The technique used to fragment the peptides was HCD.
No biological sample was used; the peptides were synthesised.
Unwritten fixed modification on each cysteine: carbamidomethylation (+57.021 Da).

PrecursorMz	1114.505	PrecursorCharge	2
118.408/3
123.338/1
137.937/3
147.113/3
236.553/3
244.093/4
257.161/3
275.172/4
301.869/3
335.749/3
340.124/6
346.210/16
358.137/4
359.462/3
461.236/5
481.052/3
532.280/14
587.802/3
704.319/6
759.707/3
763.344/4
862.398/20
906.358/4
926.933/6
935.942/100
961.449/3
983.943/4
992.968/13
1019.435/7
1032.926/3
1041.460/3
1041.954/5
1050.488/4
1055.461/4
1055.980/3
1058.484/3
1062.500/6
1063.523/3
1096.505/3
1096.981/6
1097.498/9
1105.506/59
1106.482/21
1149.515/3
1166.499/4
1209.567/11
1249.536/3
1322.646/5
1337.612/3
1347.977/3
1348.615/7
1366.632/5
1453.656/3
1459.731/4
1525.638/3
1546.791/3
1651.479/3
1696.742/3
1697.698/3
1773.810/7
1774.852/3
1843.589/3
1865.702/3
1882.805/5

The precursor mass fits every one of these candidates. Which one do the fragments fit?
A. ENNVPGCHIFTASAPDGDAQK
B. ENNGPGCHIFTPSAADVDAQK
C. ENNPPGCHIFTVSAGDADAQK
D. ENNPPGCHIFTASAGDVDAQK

Best fit: C
Number of matched b and y ions: 10 for A, 10 for B, 25 for C and 19 for D.

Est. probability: 99%
What each peak is:
147.113 → y(1)
275.172 → y(2)
346.210 → y(3)
461.236 → y(4)
532.280 → y(5)
704.319 → y(7)
862.398 → y(9)
961.449 → y(10)
1062.500 → y(11)
1209.567 → y(12)
1322.646 → y(13)
1459.731 → y(14)
1773.810 → y(17)
935.942 → y(18)++
992.968 → y(19)++
244.093 → b(2)
358.137 → b(3)
906.358 → b(8)
1019.435 → b(9)
1166.499 → b(10)
1366.632 → b(12)
1453.656 → b(13)
1696.742 → b(16)
1882.805 → b(18)
1041.460 → b(20)++
257.161 → y(2)-H2O
926.933 → y(18)-H2O++
983.943 → y(19)-H2O++
340.124 → b(3)-H2O
1249.536 → b(11)-H2O
1348.615 → b(12)-H2O
1032.926 → b(20)-NH3++
1105.506 → precursor-H2O++
1041.954 → b(20)++ iso1